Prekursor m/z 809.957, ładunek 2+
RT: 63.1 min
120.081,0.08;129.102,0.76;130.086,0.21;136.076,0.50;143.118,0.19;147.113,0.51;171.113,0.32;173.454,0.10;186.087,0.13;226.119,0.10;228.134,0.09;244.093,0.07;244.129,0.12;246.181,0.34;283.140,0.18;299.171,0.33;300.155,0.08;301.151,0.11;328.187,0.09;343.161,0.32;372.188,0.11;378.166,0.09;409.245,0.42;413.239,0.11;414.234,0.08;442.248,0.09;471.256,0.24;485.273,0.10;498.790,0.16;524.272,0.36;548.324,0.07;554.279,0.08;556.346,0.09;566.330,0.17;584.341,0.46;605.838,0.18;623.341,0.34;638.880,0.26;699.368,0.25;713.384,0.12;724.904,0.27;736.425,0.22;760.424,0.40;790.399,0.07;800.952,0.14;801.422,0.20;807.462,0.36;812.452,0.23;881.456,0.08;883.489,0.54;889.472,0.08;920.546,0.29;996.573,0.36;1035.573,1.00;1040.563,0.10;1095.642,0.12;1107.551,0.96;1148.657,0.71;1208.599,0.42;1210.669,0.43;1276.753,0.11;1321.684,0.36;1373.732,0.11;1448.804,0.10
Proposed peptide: VAGDKIDLAIVDYVK [99%]
Mods: none; Formula: C74H123N17O23; Calculated monoisotopic mass: 1617.8978 Da; Explained intensity: 78%; Cleavages seen: 14 of 14; Protein match: Cell shape-determining protein MreB (mreB1, A0AA86DYD0); Location: 188-202; Taxon: Sulfurospirillum multivorans; Residues whose order the peaks leave open: none
Peak labels:
y1-H2O	129.102
y1-NH3	130.086
imm(Y)	136.076
a2	143.118
y1	147.113
b2	171.113
b3	228.134
internal AGD	244.093
internal DK	244.129
y2	246.181
internal DLA	300.155
internal GDK	301.151
internal IVD	328.187
b4	343.161
internal AGDK	372.188
internal VDY	378.166
y3	409.245
internal IDLA	413.239
internal GDKI	414.234
b9++	442.248
b5	471.256
b10++	498.790
y4	524.272
b11++	548.324
a6	556.346
b6-H2O	566.330
b6	584.341
b12++	605.838
y5	623.341
y11++	638.880
b7	699.368
y13++	724.904
y6	736.425
y14++	760.424
prec-H2O++	800.952
y7	807.462
b8	812.452
b9	883.489
y8	920.546
b10	996.573
y9	1035.573
b11	1095.642
y10	1148.657
b12	1210.669
y11	1276.753
b13	1373.732
y13	1448.804

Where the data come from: Species listed for the study: Sulfurospirillum multivorans and Sulfurospirillum cavolei NBRC 109482. Proteolysis: trypsin. Spectra were acquired by HCD fragmentation; the instrument was Orbitrap Fusion.